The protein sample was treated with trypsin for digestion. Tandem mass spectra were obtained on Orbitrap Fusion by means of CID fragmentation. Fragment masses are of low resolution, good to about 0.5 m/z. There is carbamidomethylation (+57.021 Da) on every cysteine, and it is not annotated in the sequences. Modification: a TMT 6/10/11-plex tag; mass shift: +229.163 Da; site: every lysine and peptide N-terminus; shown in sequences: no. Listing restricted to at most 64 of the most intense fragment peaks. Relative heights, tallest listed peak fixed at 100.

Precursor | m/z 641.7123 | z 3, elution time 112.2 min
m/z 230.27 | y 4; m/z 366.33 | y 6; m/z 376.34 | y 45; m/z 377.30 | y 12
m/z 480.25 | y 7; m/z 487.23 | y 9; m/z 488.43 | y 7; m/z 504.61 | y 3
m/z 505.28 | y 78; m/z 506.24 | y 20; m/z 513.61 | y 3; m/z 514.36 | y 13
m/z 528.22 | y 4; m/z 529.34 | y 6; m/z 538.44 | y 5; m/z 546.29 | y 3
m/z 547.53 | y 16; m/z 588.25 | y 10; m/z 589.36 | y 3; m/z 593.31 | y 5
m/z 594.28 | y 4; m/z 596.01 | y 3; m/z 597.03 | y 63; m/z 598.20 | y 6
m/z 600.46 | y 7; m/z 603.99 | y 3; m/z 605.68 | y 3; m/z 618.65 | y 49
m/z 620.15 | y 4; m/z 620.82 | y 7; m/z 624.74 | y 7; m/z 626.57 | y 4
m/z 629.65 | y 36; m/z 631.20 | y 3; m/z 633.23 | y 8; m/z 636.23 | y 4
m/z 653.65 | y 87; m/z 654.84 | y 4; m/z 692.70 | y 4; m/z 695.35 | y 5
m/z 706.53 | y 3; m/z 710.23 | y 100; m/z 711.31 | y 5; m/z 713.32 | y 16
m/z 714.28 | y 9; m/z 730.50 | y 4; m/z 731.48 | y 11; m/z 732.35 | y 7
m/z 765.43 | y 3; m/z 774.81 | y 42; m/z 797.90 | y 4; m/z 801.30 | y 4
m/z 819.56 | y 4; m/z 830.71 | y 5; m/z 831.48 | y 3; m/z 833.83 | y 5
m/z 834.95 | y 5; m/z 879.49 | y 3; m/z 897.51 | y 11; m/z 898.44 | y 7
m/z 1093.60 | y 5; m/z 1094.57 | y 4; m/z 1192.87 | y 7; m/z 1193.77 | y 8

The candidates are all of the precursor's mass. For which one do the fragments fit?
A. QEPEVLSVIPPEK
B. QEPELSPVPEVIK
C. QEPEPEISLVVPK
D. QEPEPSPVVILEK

Candidate D: QEPEPSPVVILEK.

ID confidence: 0.99
Peak labels: {"y1": 376.34, "y1 isotope": 377.30, "b2": 487.23, "y2": 505.28, "y2 isotope": 506.24, "b8++": 547.53, "b9-H2O++ or b9-NH3++": 588.25, "b9++": 597.03, "y3-H2O": 600.46, "y3": 618.65, "b10++": 653.65, "b4-H2O": 695.35, "b11++": 710.23, "b4": 713.32, "b4 isotope": 714.28, "y4": 731.48, "y4 isotope": 732.35, "b12++": 774.81, "y5": 830.71, "b6-H2O": 879.49, "b6": 897.51, "b6 isotope": 898.44, "b8": 1093.60, "b8 isotope": 1094.57, "y9-NH3": 1193.77}